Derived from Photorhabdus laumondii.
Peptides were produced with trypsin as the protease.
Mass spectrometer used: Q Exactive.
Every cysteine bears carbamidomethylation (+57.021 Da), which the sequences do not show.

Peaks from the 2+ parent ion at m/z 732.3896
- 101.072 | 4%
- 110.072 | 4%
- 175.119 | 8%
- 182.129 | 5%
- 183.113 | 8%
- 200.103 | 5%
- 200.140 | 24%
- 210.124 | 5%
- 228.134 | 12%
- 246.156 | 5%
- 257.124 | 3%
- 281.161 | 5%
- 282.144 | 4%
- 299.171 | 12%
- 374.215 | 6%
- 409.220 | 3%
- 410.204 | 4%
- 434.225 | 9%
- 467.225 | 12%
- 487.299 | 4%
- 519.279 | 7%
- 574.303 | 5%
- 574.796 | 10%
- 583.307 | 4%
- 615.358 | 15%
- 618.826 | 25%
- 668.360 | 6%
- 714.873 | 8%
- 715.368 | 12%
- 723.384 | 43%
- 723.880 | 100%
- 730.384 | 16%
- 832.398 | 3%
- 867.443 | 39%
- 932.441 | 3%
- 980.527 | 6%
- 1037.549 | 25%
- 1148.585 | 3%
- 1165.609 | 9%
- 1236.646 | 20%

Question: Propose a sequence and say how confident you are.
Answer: QVAQGIHDQLQAR [confident]

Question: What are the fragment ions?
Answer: a1 = 101.07 | Imm-H = 110.07 | y1 = 175.12 | int(AQ) = 200.10 | a2 = 200.14 | b2-H2O = 210.12 | b2 = 228.13 | y2 = 246.16 | int(AQG) = 257.12 | b3-H2O = 281.16 | b3-NH3 = 282.14 | b3 = 299.17 | y3 = 374.22 | b4-H2O = 409.22 | b4-NH3 = 410.20 | y7++ = 434.23 | b5-NH3 = 467.23 | y4 = 487.30 | y9++ = 519.28 | y10-H2O++ = 574.30 | y10-NH3++ = 574.80 | y10++ = 583.31 | y5 = 615.36 | y11++ = 618.83 | y12++ = 668.36 | precursor-H2O++ = 723.38 | precursor-NH3++ = 723.88 | y6 = 730.38 | b8-NH3 = 832.40 | y7 = 867.44 | y8 = 980.53 | y9 = 1037.55 | y10-NH3 = 1148.59 | y10 = 1165.61 | y11 = 1236.65